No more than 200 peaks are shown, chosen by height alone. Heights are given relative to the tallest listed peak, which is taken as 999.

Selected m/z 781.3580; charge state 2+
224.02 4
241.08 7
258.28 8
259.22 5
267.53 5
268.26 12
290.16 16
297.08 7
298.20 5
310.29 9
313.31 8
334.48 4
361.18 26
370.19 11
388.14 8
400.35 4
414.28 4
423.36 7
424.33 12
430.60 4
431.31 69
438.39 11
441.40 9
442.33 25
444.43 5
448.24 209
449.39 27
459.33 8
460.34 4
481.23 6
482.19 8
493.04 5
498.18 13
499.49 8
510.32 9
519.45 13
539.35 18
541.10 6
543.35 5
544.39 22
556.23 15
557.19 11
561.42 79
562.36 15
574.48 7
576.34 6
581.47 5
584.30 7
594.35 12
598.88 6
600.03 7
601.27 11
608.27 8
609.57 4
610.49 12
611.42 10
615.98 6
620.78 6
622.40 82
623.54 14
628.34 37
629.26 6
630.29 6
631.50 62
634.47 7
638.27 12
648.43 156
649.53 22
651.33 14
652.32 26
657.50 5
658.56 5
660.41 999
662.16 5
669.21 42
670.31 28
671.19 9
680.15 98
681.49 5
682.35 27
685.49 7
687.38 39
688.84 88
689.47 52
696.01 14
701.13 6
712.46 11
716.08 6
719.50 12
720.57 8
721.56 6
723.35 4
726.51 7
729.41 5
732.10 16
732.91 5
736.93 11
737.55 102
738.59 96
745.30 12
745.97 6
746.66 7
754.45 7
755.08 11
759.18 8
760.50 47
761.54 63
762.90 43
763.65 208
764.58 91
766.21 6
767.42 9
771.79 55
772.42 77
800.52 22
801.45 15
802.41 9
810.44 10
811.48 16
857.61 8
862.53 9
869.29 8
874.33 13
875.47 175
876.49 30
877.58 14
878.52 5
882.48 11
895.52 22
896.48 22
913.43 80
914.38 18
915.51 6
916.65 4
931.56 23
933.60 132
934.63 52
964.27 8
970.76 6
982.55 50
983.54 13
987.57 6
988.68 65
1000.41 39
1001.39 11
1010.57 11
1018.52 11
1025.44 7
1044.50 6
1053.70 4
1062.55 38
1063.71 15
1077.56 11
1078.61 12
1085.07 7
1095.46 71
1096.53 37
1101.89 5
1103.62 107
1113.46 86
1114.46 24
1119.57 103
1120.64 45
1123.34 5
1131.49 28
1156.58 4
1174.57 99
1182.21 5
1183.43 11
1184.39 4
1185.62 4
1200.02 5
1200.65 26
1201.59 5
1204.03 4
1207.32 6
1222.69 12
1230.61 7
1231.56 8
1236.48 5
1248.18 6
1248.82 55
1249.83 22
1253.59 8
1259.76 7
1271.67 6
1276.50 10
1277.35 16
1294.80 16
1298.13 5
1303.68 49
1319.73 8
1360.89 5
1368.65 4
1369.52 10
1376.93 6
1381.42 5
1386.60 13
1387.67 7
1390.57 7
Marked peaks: 544.39 y4+ | 631.50 y5+ +S | 760.50 y6+ +E | 875.47 y7+ +D | 988.68 y8+ +I | 1103.62 y9+ +D | 1174.57 y10+ +A | 1303.68 y11+ +E | 652.32 y11++ | 687.38 b7+ | 931.56 b9+ +DE | 1131.49 b11+ +SL | 442.33 b5-NH3+ | 913.43 b9-H2O+ | 1000.41 b10-H2O+ | 1113.46 b11-H2O+ | 772.42 prec-H2O++ | 876.49 y7+ isotope
Top candidate: NGSEADIDESLYSR[Label:13C(6)]
Confidence: 0.99
Mods: a heavy SILAC label on R14 | Formula: C57[13C]6H98N18O28 | Error: +1.0 ppm | Bond coverage: 9 of 13 | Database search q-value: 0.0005 | Source protein: Ubiquitin-like modifier-activating enzyme 1 (Uba1, Q02053) | Residues: 44-57 | Observed mass: 1560.701 Da | Order taken from the database: N1-S3, Y12-R14

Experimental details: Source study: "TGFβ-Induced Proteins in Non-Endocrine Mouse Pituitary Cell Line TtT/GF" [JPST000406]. Species: Mus musculus. Conditions of this sample: strain: TtT/GF; material: cultured cells; silac mix: vehicle (light) and TGFβ (heavy); fraction: fraction 1. The peptides come from proteins digested with trypsin. Tandem mass spectra were obtained on LTQ Orbitrap. The fragment scans are low resolution (about ±0.5 m/z).